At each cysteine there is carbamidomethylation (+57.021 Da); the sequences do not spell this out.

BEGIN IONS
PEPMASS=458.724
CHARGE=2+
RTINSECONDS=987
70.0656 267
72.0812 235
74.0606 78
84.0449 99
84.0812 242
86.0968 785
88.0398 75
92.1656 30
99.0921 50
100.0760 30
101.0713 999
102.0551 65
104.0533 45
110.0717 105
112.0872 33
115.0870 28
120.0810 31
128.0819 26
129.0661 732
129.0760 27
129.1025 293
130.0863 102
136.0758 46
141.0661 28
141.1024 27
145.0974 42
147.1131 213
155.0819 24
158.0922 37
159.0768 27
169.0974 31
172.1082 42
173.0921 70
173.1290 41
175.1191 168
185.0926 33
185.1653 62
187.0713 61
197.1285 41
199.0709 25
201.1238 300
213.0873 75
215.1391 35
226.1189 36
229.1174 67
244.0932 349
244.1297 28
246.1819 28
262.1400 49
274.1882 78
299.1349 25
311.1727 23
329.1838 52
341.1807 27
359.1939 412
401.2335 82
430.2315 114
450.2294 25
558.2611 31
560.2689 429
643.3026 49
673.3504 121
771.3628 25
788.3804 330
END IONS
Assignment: unidentified

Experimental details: The sample was taken from Mus musculus. Sample conditions: material: brain tryptic digest; dose: 100 ng peptide injected. Digest: trypsin. Fragment spectra were generated by HCD and measured on Q Exactive.